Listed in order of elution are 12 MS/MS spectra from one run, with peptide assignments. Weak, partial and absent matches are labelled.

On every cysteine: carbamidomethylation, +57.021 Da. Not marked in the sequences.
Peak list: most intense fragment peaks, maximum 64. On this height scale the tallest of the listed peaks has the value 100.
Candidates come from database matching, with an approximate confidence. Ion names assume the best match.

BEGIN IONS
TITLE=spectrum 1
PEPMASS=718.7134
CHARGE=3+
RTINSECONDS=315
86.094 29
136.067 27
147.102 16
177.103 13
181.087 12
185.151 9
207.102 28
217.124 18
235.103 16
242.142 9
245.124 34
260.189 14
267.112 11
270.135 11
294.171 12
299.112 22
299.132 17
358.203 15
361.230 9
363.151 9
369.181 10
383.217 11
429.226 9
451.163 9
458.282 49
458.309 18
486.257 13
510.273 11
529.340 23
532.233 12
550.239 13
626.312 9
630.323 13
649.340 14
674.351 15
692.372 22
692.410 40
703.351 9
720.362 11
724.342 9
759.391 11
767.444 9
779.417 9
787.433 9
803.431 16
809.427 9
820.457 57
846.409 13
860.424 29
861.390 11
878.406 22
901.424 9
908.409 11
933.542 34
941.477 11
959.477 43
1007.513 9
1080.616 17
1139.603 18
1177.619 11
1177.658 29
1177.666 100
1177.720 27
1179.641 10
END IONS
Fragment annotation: 529.340 is y5; 692.410 is y6 +Y; 820.457 is y7 +Q; 933.542 is y8 +I; 1080.616 is y9 +F; 1177.658 is y10 +P; 235.103 is b2 +AY; 803.431 is y7-NH3; 532.233 is b5-H2O; 860.424 is b8-H2O; 861.390 is b8-NH3; 959.477 is b9-H2O; 649.340 is internal-PFIQY; 86.094 is imm L/I
Candidate: AYTDVLNTVPFIQYAPTIK
Match probability: 0.90
Intensity explained: 32%
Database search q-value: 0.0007
Precursor neutral mass: 2153.118 Da
Residues the ladder does not order: A1-Y2, T3-V9, A15-K19

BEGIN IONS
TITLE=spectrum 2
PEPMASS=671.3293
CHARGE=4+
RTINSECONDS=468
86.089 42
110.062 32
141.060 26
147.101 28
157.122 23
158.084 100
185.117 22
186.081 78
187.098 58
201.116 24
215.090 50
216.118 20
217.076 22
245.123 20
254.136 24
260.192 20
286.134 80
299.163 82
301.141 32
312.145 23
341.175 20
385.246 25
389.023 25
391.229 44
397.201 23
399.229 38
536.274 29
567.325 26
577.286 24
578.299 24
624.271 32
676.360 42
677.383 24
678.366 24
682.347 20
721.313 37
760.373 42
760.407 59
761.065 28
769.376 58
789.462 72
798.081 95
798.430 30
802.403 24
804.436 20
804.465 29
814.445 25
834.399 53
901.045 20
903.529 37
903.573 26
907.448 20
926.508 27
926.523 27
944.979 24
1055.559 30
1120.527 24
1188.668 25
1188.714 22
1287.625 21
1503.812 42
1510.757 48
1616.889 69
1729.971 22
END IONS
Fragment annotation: 260.192 is y2 +LK; 391.229 is y3 +M; 676.360 is y6 +VAD; 789.462 is y7 +L; 926.508 is y8 +H; 1055.559 is y9 +E; 245.123 is y4-NH3^2
Candidate: NALSDGENMLKPDELEHLVADMLK
Match probability: 0.60
Precursor neutral mass: 2681.288 Da

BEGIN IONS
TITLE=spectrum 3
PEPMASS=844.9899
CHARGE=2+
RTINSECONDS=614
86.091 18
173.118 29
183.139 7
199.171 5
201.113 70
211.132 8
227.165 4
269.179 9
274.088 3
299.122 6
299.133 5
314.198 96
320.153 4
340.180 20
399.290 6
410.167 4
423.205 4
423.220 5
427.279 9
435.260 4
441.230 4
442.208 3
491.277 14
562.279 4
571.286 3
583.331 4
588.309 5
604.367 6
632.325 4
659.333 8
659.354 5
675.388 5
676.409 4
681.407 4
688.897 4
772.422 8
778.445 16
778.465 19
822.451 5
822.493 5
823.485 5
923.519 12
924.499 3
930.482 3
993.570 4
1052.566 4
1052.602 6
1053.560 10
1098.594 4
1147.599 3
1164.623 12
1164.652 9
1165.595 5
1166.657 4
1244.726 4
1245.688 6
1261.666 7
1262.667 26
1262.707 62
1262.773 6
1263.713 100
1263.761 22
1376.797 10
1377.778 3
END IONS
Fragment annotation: -
Candidate: unassigned
Precursor neutral mass: 1687.965 Da

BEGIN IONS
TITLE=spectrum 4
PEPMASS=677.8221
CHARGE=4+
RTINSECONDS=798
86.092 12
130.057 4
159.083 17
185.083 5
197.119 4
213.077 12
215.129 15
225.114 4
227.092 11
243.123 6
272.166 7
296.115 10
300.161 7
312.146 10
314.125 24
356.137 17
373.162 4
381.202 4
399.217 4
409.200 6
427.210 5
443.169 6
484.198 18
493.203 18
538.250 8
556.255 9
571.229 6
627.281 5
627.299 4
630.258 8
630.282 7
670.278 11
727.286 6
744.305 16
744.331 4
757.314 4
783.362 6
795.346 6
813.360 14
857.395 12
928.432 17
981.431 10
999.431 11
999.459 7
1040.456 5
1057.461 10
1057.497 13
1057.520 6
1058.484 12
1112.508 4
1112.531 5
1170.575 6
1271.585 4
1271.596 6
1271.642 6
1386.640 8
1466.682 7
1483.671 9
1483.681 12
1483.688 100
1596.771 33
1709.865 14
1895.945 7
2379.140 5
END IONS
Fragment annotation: -
Candidate: unidentified
Precursor neutral mass: 2707.259 Da

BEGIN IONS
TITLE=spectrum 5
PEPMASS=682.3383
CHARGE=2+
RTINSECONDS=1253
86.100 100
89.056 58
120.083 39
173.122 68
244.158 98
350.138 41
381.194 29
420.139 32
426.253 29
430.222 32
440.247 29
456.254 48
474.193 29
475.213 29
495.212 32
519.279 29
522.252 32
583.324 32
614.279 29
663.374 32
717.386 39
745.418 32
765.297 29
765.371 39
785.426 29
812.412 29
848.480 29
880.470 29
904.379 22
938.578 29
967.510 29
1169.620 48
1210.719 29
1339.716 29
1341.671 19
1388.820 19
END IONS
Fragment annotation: -
Candidate: no peptide assigned
Precursor neutral mass: 1362.662 Da

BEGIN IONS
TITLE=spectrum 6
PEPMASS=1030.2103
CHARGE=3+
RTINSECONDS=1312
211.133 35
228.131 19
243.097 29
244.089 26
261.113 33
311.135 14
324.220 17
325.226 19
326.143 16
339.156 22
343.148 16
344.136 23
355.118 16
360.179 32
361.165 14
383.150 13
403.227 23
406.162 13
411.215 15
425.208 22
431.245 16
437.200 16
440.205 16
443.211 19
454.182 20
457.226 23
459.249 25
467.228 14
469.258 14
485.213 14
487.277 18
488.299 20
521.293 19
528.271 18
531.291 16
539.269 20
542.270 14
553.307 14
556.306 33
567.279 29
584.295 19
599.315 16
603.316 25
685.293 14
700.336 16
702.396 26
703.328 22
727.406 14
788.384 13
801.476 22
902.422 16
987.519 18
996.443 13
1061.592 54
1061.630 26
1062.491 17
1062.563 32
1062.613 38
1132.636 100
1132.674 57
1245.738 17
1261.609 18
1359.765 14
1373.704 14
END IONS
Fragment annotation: 488.299 is y4; 702.396 is y6 +VD; 801.476 is y7 +V; 1061.592 is y9 +PY; 531.291 is y9^2; 1132.636 is y10 +A; 1359.765 is y12 +NI; 987.519 is y26^3; 584.295 is b6; 467.228 is b5-H2O; 567.279 is b6-NH3; 556.306 is a6; 443.211 is internal-VVDE; 457.226 is internal-DEVL; 703.328 is internal-PYVVDE
Candidate: GALNEVPIIYNQTSTQNIAPYVVDEVLK
Match probability: 0.90
Intensity explained: 30%
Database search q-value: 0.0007
Precursor neutral mass: 3087.609 Da
Residues the ladder does not order: G1-A2, L3-V6, P7-Q16, N17-I18, P20-Y21, V23-D24, E25-K28

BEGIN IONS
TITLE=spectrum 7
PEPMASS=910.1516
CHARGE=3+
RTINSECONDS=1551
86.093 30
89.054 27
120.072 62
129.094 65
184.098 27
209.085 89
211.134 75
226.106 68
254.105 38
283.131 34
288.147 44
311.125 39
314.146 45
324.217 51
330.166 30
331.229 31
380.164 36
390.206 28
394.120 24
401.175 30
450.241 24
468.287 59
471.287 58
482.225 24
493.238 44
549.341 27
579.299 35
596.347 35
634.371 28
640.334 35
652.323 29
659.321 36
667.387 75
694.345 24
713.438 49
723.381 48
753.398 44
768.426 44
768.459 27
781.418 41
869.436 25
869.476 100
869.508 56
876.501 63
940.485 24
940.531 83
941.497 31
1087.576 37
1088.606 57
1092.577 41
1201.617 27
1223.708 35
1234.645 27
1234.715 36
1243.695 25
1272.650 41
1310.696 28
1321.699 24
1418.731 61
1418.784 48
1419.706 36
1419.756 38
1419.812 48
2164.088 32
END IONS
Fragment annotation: 331.229 is y3 +LAK; 468.287 is y4 +H; 596.347 is y5 +Q; 667.387 is y6 +A; 768.426 is y7 +T; 869.476 is y8 +T; 940.531 is y9 +A; 1087.576 is y10 +F; 1234.645 is y11 +F; 1321.699 is y12 +S; 1418.731 is y13 +P; 753.398 is y14^2 +S; 713.438 is b6; 876.501 is b7 +Y; 1310.696 is b11; 549.341 is b5-NH3; 1092.577 is b9-H2O; 450.241 is internal-AQHL; 781.418 is internal-PLIFYF; 86.093 is imm L/I
Candidate: NKPLIFYFSISPSFFATTAQHLAK
Match probability: 0.99
Intensity explained: 34%
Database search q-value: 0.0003
Precursor neutral mass: 2727.433 Da
Residues the ladder does not order: N1-F6, F8-I10, L22-K24

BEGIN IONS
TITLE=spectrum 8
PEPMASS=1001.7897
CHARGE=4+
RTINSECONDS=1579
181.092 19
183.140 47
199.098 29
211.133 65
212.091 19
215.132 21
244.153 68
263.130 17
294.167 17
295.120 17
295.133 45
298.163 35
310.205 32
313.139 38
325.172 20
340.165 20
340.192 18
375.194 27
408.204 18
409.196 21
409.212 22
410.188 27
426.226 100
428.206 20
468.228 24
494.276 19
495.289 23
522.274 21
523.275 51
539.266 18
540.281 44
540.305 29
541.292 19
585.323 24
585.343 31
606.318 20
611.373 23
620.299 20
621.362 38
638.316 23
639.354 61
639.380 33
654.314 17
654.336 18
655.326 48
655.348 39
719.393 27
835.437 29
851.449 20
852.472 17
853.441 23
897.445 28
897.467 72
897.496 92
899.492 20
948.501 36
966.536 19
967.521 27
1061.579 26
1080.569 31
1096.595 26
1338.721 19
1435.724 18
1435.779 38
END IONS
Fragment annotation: 585.343 is y5; 897.496 is y8 +PTN; 1096.595 is y10 +QA; 1338.721 is y12 +LE; 1435.779 is y13 +P; 540.305 is b5; 639.380 is b6 +V; 540.281 is y10-NH3^2; 409.212 is b4-H2O; 621.362 is b6-H2O
Candidate: ELSPLVPATGTLNPTLNPTLNPTLNPLEQAPTNPLMPK
Match probability: 0.60
Precursor neutral mass: 4003.130 Da

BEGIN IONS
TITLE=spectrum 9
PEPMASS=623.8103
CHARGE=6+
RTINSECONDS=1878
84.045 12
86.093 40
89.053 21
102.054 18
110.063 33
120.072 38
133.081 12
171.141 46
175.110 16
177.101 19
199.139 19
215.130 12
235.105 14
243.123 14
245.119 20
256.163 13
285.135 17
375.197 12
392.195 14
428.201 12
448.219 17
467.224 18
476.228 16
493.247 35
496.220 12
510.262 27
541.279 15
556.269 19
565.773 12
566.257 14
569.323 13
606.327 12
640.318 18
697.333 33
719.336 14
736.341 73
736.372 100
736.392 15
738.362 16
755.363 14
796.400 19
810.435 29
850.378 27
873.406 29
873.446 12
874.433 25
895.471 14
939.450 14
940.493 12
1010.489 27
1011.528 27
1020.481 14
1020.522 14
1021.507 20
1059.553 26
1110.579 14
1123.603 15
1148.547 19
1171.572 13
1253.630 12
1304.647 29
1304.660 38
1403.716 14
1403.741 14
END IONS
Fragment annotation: 510.262 is y4; 736.372 is y6 +PE; 873.406 is y7 +H; 1020.481 is y8 +F; 1148.547 is y9 +Q; 1304.647 is y11 +GV; 1403.716 is y12 +V; 199.139 is b2 +VV; 256.163 is b3 +G; 895.471 is b9; 245.119 is y2-NH3; 493.247 is y4-NH3; 719.336 is y6-NH3; 428.201 is y7-H2O^2; 565.773 is y9-H2O^2; 566.257 is y9-NH3^2; 375.197 is internal-VQF; 392.195 is internal-PFF; 86.093 is imm L/I; 102.054 is imm E
Candidate: VVGFGANHLIEAIELKDHPFFVGVQFHPEFTSR
Match probability: 0.90
Intensity explained: 34%
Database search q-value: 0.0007
Precursor neutral mass: 3736.818 Da
Residues the ladder does not order: F4-L9, I10-F21, G23-V24, P28-E29, F30-R33

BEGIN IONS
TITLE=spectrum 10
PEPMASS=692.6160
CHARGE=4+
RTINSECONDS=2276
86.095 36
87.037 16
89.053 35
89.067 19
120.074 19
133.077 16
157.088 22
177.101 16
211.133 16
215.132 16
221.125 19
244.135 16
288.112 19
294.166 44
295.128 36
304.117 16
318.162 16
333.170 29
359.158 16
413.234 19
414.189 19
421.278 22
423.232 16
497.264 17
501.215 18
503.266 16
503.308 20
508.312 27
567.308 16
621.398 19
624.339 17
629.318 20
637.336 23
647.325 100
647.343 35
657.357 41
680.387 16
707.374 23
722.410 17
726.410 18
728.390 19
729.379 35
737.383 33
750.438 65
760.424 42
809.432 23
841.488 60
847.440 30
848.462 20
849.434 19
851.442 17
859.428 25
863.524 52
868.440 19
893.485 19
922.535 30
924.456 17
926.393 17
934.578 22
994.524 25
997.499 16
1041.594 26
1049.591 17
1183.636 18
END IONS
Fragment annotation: 647.343 is y7; 760.424 is y8 +L; 847.440 is y9 +S; 994.524 is y10 +F; 508.312 is b5; 621.398 is b6 +L; 750.438 is b7 +E; 863.524 is b8 +I; 934.578 is b9 +A; 629.318 is y7-H2O; 851.442 is y17-H2O^2; 421.278 is internal-PPLL; 86.095 is imm L/I
Candidate: SPPLLLEIANPSETPITFSLSGGIADK
Match probability: 0.90
Intensity explained: 26%
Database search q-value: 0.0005
Precursor neutral mass: 2766.435 Da
Residues the ladder does not order: S1-L5, N10-T17, S21-K27
Probable co-eluting peptide: TADAAGDGTTTATVLAYSIFK (3+, m/z 692.02): 359.158 is b4; 657.357 is y5; 841.488 is y7; 1041.594 is y9

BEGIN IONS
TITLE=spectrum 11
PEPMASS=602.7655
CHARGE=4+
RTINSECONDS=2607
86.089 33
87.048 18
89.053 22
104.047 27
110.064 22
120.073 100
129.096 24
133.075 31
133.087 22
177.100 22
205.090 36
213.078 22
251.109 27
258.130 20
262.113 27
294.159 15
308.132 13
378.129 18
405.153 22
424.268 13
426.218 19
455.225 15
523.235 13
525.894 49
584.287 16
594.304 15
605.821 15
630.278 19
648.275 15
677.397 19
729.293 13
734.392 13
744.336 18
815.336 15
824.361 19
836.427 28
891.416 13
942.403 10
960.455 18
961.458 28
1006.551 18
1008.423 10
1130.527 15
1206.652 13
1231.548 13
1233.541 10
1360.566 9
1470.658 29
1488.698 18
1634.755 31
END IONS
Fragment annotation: 960.455 is y8; 1130.527 is y10 +AV; 744.336 is y13^2 +NEN; 1634.755 is y14 +F; 891.416 is y15^2 +F; 1470.658 is y13-NH3; 405.153 is b4-H2O
Candidate: GSMFGFFFNENAVHDFDDALK
Match probability: 0.90
Intensity explained: 14%
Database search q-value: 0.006
Precursor neutral mass: 2407.033 Da
Residues the ladder does not order: G1-F6, N9-N11, A12-V13, H14-K21

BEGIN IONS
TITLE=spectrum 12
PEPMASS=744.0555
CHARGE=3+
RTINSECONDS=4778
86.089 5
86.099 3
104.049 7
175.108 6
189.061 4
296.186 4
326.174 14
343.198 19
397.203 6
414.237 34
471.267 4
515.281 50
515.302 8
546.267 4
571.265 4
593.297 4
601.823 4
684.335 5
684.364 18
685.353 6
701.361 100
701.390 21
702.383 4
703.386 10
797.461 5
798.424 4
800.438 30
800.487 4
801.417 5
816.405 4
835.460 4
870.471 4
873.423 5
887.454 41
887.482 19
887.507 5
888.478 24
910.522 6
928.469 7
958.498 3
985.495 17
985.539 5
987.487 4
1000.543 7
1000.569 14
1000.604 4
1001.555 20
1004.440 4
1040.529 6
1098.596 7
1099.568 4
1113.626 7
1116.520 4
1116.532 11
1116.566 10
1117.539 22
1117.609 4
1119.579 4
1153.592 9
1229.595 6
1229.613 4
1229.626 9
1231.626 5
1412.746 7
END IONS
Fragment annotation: 515.302 is y5; 701.361 is y6 +W; 800.438 is y7 +V; 887.482 is y8 +S; 1000.569 is y9 +L; 1113.626 is y10 +L; 684.364 is b6; 928.469 is b8 +LM; 985.495 is b9 +G; 1116.532 is b10 +M; 1229.626 is b11 +L; 684.335 is y6-NH3; 571.265 is internal-PSKEE; 86.099 is imm L/I; 888.478 is y8 iso1; 1117.539 is b10 iso1
Candidate: LPSKEELMGMLLSVWTAPAR as its M+1 isotope
Match probability: 0.90
Intensity explained: 42%
Precursor neutral mass: 2229.145 Da (M+1 peak)
Residues the ladder does not order: L1-E6, L7-M8, T16-R20

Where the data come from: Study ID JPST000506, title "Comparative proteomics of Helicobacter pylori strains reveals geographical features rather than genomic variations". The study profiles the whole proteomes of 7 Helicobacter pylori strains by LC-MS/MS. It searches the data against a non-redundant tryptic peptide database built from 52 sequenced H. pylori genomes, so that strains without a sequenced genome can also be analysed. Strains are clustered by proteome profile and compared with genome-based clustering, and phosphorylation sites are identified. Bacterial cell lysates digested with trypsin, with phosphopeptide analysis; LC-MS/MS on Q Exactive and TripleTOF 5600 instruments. The sample: organism: Helicobacter pylori. The protease here was trypsin.